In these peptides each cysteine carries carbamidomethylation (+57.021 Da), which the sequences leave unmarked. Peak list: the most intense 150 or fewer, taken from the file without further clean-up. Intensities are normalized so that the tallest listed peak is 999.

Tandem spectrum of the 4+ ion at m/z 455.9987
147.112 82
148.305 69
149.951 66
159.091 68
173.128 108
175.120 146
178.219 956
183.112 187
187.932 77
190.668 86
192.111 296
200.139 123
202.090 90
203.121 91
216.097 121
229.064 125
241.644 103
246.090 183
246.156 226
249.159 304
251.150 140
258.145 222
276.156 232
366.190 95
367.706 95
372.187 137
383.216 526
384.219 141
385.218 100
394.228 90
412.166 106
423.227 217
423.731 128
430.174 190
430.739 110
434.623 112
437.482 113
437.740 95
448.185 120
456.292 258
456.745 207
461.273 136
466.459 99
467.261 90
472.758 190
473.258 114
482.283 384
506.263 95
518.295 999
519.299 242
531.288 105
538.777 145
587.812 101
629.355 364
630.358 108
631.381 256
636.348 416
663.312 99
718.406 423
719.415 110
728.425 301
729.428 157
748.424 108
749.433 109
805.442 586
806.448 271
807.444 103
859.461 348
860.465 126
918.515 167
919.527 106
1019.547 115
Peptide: QVK[GG]AGHQVMVFVHAR
Conf.: 99%
Chemical formula: C80H129N27O20S | Theoretical neutral mass: 1819.9628 Da | Error: +1.6 ppm | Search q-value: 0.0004 | Protein match: Activating signal cointegrator 1 complex subunit 3 (ASCC3, Q8N3C0) | Location: 711-725 | Species: Homo sapiens
Peak identities: y1 (175.120); y2 (246.156); y3 (383.216); y3++ (192.111); y4 (482.283); y4++ (241.644); y5 (629.355); y6 (728.425); y7 (859.461); y3-NH3 (366.190); b7-H2O++ (423.227); b8-H2O++ (472.758); b10-H2O++ (587.812); a2 (200.139); y3 isotope (384.219); b7-H2O++ isotope (423.731); b8-H2O++ isotope (473.258); y5 isotope (630.358); y6 isotope (729.428); y7 isotope (860.465)

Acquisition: The sample material stems from Homo sapiens. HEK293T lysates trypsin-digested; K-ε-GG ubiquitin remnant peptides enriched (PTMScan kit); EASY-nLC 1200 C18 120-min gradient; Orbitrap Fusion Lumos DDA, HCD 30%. Experimental condition: strain: HEK293T; material: cells; genotype: mysterin RING finger mutant (H4014N) overexpression; extract: K-ε-GG ubiquitin remnant peptide enrichment. Peptides were produced with trypsin as the protease. Setup: Orbitrap Fusion Lumos, HCD.